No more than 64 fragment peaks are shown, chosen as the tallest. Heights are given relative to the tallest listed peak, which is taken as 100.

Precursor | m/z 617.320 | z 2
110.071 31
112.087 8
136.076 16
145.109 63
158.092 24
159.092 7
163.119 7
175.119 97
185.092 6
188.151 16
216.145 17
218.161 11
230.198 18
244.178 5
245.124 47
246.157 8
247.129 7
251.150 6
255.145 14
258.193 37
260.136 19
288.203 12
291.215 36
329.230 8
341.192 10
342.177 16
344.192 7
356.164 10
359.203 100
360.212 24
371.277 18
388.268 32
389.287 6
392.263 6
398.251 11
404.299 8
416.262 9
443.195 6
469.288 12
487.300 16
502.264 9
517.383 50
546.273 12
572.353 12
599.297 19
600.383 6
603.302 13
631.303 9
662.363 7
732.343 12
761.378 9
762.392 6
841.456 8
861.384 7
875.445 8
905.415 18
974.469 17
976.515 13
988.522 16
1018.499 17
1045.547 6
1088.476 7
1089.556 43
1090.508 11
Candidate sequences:
#1 (+144.10)-ALSALC(+57.02)DPSR - 99%
Modified residues: an iTRAQ 4-plex tag on the N-terminus and carbamidomethylation on C6; Explained intensity: 47%; Cleavages seen: 7 of 9; Protein: Lysosomal dipeptide transporter MFSD1 (Mfsd1, Q9DC37); Residues: 28-37; Observed mass: 1232.625 Da; Residues the ladder does not order: C6-D7, P8-S9
Interpreted peaks: 112.087 -> imm. R-NH3 | 145.109 -> intact tag | 158.092 -> y1-NH3+ | 175.119 -> y1+ | 185.092 -> internal PS | 188.151 -> a1+ | 216.145 -> b1+ | 245.124 -> y2-NH3+ | 329.230 -> b2+ | 341.192 -> y3-H2O+ | 342.177 -> y3-NH3+ | 359.203 -> y3+ | 388.268 -> a3+ | 398.251 -> b3-H2O+ | 416.262 -> b3+ | 469.288 -> b4-H2O+ | 487.300 -> b4+ | 600.383 -> b5+ | 875.445 -> b7+ | 905.415 -> y8+ | 1018.499 -> y9+

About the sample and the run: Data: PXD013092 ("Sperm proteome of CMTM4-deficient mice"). Sample origin: Mus musculus. The sample: material: sperm; itraq mix: Cmtm4 knockout and wild type. The protein sample was treated with trypsin for digestion. The spectra were recorded on Q Exactive.